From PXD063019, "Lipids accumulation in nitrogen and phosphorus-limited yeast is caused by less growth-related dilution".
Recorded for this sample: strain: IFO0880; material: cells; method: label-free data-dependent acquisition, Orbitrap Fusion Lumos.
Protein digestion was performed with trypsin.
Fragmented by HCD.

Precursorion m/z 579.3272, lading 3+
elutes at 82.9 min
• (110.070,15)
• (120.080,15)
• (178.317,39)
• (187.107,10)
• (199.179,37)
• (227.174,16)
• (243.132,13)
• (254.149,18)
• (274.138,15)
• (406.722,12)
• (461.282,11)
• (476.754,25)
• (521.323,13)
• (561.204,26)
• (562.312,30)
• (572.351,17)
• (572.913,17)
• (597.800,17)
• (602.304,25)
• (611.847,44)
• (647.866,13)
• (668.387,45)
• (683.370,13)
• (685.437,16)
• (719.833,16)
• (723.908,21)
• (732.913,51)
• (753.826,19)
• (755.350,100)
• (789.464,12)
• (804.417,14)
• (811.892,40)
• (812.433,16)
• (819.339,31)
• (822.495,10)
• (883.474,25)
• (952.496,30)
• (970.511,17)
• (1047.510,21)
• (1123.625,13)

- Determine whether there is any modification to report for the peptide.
  None.

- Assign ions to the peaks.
  y(6): 572.351
y(7): 685.437
y(8): 822.495
y(9)++: 461.282
y(11): 1123.625
y(11)++: 562.312
y(12)++: 611.847
y(13)++: 668.387
y(14)++: 732.913
y(15)++: 789.464
y(14)-H2O++: 723.908
b(3)-H2O: 254.149
immonium H: 110.070

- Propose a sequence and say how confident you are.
  GTIEIVSDVHLVIAGGR
Confidence in the match: 85%

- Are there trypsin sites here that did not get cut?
  No, none.

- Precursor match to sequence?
  Computed m/z 579.3282, giving -1.8 ppm error.

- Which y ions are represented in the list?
  y6, y7, y8, y9, y11, y12, y13, y14 and y15.

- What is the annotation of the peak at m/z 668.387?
  The ion y(13)++ gives the peak at m/z 668.387; it corresponds to the last 13 residues (IVSDVHLVIAGGR), charge 2+.